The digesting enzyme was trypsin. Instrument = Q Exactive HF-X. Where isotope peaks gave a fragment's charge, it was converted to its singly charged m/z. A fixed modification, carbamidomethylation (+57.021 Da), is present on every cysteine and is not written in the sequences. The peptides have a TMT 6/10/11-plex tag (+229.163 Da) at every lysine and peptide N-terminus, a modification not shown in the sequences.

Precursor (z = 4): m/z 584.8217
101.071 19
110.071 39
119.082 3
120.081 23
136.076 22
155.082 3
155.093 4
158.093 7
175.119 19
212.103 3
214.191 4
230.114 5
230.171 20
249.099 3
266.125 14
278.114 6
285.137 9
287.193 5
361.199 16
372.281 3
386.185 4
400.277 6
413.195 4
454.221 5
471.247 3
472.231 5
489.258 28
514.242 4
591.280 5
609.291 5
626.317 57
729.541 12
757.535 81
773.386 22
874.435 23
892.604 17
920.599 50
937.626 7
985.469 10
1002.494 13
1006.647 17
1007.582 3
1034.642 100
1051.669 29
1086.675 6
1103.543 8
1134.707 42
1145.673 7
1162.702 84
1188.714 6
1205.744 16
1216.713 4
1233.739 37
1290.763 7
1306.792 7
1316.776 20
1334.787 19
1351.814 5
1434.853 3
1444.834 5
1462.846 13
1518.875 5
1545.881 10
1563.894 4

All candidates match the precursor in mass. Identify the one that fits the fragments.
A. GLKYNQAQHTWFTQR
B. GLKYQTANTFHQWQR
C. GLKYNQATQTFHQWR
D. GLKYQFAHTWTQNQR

Answer: C
How many b and y ions match? 9 for A, 8 for B, 18 for C and 5 for D.

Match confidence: near certain, 99%
Ion assignments:
| m/z | ion |
|---|---|
| 101.071 | immonium Q |
| 110.071 | immonium H |
| 120.081 | immonium F |
| 136.076 | immonium Y |
| 158.093 | y1-NH3 |
| 175.119 | y1 |
| 212.103 | TQ-H2O internal |
| 230.114 | TQ internal |
| 230.171 | cleaved tag |
| 266.125 | HQ internal |
| 278.114 | YN internal |
| 285.137 | FH internal |
| 287.193 | b1 |
| 361.199 | y2 |
| 372.281 | a2 |
| 386.185 | TFH internal |
| 400.277 | b2 |
| 413.195 | FHQ internal |
| 471.247 | y3-H2O |
| 472.231 | y3-NH3 |
| 489.258 | y3 |
| 514.242 | QTFH internal |
| 609.291 | y4-NH3 |
| 626.317 | y4 |
| 729.541 | a3 |
| 757.535 | b3 |
| 773.386 | y5 |
| 874.435 | y6 |
| 892.604 | a4 |
| 920.599 | b4 |
| 985.469 | y7-NH3 |
| 1002.494 | y7 |
| 1006.647 | a5 |
| 1034.642 | b5 |
| 1103.543 | y8 |
| 1134.707 | a6 |
| 1145.673 | b6-NH3 |
| 1162.702 | b6 |
| 1205.744 | a7 |
| 1216.713 | b7-NH3 |
| 1233.739 | b7 |
| 1306.792 | a8 |
| 1316.776 | b8-H2O |
| 1334.787 | b8 |
| 1434.853 | a9 |
| 1444.834 | b9-H2O |
| 1462.846 | b9 |
| 1545.881 | b10-H2O |
| 1563.894 | b10 |